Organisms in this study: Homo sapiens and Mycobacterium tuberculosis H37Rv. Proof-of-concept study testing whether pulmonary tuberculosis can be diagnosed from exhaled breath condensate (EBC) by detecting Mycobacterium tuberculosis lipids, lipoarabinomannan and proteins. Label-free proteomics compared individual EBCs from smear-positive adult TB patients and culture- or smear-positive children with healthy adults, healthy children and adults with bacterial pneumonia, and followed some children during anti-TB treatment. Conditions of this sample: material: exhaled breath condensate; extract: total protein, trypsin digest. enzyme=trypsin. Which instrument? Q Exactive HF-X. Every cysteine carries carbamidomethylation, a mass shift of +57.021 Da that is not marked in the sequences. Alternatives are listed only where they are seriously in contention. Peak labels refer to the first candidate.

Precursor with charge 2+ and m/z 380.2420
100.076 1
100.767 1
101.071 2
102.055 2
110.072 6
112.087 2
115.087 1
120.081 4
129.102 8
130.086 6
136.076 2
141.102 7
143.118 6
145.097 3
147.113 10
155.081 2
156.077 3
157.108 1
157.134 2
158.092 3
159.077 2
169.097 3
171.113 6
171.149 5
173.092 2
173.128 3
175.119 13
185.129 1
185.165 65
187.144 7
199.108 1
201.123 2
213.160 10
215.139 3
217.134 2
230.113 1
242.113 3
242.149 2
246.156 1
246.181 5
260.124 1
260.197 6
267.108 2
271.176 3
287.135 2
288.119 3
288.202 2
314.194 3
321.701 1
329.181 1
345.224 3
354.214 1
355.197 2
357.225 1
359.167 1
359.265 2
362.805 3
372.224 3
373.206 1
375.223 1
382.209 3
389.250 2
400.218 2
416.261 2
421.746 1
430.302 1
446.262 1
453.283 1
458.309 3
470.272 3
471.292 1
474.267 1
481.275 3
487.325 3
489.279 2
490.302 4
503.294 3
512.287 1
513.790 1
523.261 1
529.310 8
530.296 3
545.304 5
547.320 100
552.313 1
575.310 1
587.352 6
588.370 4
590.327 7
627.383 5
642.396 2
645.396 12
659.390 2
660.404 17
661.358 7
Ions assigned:
175.12  y1
288.20  y2
389.25  y3
490.30  y4
547.32  y5
660.40  y6
213.16  b2
157.11  y1-H2O
158.09  y1-NH3
271.18  y2-NH3
372.22  y3-NH3
529.31  y5-H2O
530.30  y5-NH3
642.40  y6-H2O
321.70  y6-H2O²⁺
185.17  a2
143.12  IG-CO internal
159.08  GT internal
171.11  IG internal
187.14  TL-CO internal
215.14  TL internal
242.11  GTT-H2O internal
260.12  GTT internal
373.21  IGTT internal
112.09  immonium R-NH3
Best hit: VIGTTLR
ID confidence: 0.90
Also possible: none
Modifications: none
Calculated mass: 758.4650 Da
Share of listed intensity explained: 57%
Bonds covered: 6 of 6
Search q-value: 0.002
Source protein: Probable oxidoreductase (Rv3777, P72043)
Neutral mass: 758.469 Da
Order not fixed by the main ion series: none